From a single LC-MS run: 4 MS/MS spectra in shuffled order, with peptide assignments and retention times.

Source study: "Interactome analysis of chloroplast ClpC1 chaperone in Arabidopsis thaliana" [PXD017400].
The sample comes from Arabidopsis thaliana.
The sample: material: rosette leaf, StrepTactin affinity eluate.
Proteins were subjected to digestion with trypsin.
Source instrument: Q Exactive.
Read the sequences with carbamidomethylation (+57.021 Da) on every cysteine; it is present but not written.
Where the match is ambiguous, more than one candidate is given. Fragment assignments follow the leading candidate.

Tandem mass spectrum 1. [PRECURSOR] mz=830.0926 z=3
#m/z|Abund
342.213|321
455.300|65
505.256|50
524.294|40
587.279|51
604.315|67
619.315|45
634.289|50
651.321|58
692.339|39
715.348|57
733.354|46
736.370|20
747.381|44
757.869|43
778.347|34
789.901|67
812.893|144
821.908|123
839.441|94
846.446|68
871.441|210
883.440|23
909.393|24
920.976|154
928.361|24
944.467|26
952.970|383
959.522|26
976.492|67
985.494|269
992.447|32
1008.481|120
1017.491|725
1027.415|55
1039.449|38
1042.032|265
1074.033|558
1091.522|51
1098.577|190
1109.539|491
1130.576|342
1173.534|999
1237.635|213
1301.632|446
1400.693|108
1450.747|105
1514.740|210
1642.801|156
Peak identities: 524.294 y4, 1173.534 y9, 587.279 y9++, 1301.632 y10 +K, 651.321 y10++, 1400.693 y11 +V, 1514.740 y12 +N, 757.869 y12++, 1642.801 y13 +Q, 821.908 y13++, 871.441 y14++ +V, 952.970 y15++ +Y, 1017.491 y16++ +E, 1074.033 y17++ +L, 1130.576 y18++ +L, 747.381 b6, 736.370 y6-CH4SO, 883.440 y7-CH4SO, 1109.539 y9-CH4SO, 1237.635 y10-CH4SO, 619.315 y10-CH4SO++, 692.339 y11-NH3++, 1450.747 y12-CH4SO, 789.901 y13-CH4SO++, 812.893 y13-H2O++, 839.441 y14-CH4SO++, 920.976 y15-CH4SO++, 944.467 y15-NH3++, 985.494 y16-CH4SO++, 1008.481 y16-H2O++, 1042.032 y17-CH4SO++, 1098.577 y18-CH4SO++, 342.213 internal NVK
Putative peptide: DILLEYVQNVKPEFM[Oxidation]EMFVK - probable, 95%
tR = 46.5 min

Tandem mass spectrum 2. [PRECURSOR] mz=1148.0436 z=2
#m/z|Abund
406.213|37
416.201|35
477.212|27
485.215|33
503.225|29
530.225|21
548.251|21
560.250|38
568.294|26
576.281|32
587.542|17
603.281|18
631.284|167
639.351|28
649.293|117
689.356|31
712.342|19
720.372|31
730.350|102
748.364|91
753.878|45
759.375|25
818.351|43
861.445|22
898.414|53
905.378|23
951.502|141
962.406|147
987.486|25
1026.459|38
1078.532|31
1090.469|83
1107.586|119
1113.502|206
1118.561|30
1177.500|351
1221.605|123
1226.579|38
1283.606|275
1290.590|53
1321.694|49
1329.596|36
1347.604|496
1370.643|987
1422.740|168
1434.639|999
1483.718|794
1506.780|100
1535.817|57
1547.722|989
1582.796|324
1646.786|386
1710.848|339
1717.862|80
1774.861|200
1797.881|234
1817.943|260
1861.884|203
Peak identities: 818.351 y6, 905.378 y7 +S, 962.406 y8 +G, 1090.469 y9 +Q, 1177.500 y10 +S, 1290.590 y11 +L, 1347.604 y12 +G, 1434.639 y13 +S, 1547.722 y14 +I, 1646.786 y15 +V, 1774.861 y17 +GA, 1861.884 y18 +S, 649.293 b8, 748.364 b9 +V, 861.445 b10 +I, 898.414 y8-CH4SO, 1113.502 y10-CH4SO, 1226.579 y11-CH4SO, 1283.606 y12-CH4SO, 1329.596 y12-H2O, 1370.643 y13-CH4SO, 1483.718 y14-CH4SO, 1582.796 y15-CH4SO, 1710.848 y17-CH4SO, 1797.881 y18-CH4SO, 503.225 b6-H2O, 560.250 b7-H2O, 631.284 b8-H2O, 730.350 b9-H2O, 987.486 b12-H2O, 720.372 a9
Putative peptide: TAGGFSGAVISGLSQGSGEYFM[Oxidation]R - secure, 99%
tR = 38.1 min

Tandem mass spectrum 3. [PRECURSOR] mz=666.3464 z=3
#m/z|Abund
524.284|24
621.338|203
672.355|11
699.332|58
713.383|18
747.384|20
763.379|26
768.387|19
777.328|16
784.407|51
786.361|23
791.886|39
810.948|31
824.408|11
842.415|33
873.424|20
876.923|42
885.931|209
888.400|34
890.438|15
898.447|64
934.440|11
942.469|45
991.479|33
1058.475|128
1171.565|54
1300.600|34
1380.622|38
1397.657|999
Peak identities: 524.284 y4, 621.338 y5 +P, 784.407 y6 +Y, 898.447 y7 +N, 1058.475 y8 +C, 1171.565 y9 +I, 1300.600 y10 +E, 1397.657 y11 +P, 699.332 y11++, 763.379 y12++ +K, 791.886 y13++ +G, 842.415 y14++ +T, 885.931 y15++ +S, 942.469 y16++ +L, 1380.622 y11-NH3, 876.923 y15-H2O++, 777.328 internal PEICNY
Putative peptide: ILSTGKPEICNYPFTTR - secure, 99%
tR = 28.3 min

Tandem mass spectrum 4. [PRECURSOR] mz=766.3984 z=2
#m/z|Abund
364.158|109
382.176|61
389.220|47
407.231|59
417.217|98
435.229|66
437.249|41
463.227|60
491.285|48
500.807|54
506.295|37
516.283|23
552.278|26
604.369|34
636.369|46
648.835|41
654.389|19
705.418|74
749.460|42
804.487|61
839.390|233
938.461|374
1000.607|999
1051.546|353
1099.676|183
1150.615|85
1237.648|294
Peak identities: 437.249 y3 +VYR, 552.278 y4 +D, 839.390 y7 +ASE, 938.461 y8 +V, 1051.546 y9 +I, 1150.615 y10 +V, 1237.648 y11 +S, 382.176 b3 +FFS
Putative peptide: FFSVIVASEDVYR - secure, 99%
tR = 38.0 min